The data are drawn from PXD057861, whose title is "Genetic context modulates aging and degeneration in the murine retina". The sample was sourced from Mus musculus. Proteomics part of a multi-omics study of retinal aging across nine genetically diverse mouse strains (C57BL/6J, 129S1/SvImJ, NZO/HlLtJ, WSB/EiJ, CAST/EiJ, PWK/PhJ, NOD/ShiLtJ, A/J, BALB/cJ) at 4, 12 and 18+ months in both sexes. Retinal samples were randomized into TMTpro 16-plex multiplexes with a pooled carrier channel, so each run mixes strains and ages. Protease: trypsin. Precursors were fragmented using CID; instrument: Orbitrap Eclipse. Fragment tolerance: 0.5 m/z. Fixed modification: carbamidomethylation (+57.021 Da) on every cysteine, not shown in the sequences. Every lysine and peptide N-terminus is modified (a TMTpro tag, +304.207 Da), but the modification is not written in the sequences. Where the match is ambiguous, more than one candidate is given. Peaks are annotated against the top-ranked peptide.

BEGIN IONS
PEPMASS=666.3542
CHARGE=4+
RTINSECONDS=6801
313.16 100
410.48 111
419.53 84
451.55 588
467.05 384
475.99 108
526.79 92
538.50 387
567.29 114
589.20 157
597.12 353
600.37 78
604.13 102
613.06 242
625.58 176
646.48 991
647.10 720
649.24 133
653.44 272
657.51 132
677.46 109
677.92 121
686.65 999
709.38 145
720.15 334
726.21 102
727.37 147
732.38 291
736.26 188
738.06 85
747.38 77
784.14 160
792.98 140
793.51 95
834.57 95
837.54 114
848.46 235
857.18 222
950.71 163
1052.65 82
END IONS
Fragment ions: 451.55: y1 +K, 538.50: y2 +S, 625.58: y3 +S, 613.06: y9²⁺, 686.65: y10²⁺ +F, 736.26: y11²⁺ +V, 792.98: y12²⁺ +N, 857.18: y13²⁺ +Q, 837.54: b5, 950.71: b6 +I, 597.12: b8²⁺ +QN, 646.48: b9²⁺ +V, 720.15: b10²⁺ +F, 784.14: y12-H2O²⁺
Top candidate: IGNFTIQNVFPQSDGDSSK
Est. probability: 0.99
Calculated monoisotopic mass: 2661.3895 Da
Error: -0.7 ppm
Matched intensity: 55%
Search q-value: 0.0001
From protein: Heat shock 70 kDa protein 4L (Hspa4l, P48722)
Organism: Mus musculus
Order not shown by the fragments: I1-T5, P11-D16